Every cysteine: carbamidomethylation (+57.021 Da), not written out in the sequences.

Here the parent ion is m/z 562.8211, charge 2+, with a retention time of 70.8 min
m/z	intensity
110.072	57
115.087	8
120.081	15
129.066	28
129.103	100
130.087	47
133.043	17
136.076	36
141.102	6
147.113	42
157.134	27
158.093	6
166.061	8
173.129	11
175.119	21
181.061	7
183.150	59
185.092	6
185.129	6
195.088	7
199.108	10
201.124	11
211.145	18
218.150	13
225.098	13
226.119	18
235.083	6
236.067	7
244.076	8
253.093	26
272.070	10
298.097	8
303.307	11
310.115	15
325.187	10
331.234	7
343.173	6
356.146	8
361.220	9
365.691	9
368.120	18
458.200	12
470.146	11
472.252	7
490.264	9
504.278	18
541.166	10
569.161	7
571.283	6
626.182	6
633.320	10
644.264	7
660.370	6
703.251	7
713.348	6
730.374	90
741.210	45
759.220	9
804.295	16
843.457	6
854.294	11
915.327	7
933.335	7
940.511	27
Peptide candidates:
- AIPLPEEVTR [99%]
Theoretical neutral mass: 1123.6237 Da
Mass error: +3.5 ppm
Intensity explained: 21%
Protein match: Elongation factor-like GTPase 1 (Efl1, Q8C0D5)
Location: 755-764
Protein's organism: Mus musculus
Observed mass: 1123.628 Da
Order not fixed by the main ion series: A1-I2, E7-T9
Fragment annotation:
- 157.134: a2
- 158.093: y1-NH3
- 175.119: y1
- 185.129: b2
- 356.146: internal-PEE
- 365.691: y6 2+
- 504.278: y4
- 633.320: y5
- 713.348: y6-NH3
- 730.374: y6
- 843.457: y7
- 940.511: y8

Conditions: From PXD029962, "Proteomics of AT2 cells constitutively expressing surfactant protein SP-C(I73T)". This one is from Mus musculus. Proteomic comparison of isolated lung alveolar type 2 cells from postnatal day 21 mice. Mice carry the surfactant protein C I73T knock-in mutation, with or without AT2-specific Emc3 deletion, and are compared with controls. The aim is to see how Emc3 loss changes the proteome altered by the mutation. Sample conditions: strain: C57BL/6J; material: isolated lung alveolar type 2 cells; genotype: wild type (WT/CreERT). Digestion enzyme: trypsin. Instrument: Q Exactive HF; fragmentation: HCD.